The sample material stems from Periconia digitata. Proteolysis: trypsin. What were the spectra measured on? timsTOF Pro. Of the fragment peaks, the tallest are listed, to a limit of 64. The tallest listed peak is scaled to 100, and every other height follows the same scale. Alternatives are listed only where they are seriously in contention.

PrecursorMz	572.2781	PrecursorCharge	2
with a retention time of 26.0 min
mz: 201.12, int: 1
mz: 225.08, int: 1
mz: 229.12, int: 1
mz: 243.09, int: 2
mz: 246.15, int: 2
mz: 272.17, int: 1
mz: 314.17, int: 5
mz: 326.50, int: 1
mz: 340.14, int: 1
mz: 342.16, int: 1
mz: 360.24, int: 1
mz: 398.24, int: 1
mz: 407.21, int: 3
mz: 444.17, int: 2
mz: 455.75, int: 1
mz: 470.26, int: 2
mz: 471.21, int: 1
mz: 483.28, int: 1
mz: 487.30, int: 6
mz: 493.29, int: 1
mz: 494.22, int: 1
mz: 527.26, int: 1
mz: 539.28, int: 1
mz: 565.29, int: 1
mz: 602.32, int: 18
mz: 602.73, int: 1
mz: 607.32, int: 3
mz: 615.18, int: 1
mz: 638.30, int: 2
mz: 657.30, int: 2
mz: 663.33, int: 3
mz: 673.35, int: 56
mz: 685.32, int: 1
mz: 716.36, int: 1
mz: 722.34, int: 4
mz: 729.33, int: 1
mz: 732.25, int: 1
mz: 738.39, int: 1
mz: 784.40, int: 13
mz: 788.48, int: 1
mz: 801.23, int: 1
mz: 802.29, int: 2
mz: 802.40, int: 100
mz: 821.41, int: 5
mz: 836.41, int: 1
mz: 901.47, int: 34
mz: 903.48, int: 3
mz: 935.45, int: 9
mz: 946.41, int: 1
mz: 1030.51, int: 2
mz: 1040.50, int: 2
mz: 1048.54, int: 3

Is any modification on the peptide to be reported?
Yes. On the peptide: acetylation on the N-terminus.

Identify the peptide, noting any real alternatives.
[Acetyl]-AEVEADQLAR
Estimated confidence: secure

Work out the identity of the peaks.
y4 487.30, y5 602.32, y6 673.35, y7 802.40, y8 901.47, y9 1030.51, b2 243.09, b3 342.16, b4 471.21, y7-H2O 784.40, b2-H2O 225.08, a3 314.17, int. EADQ 444.17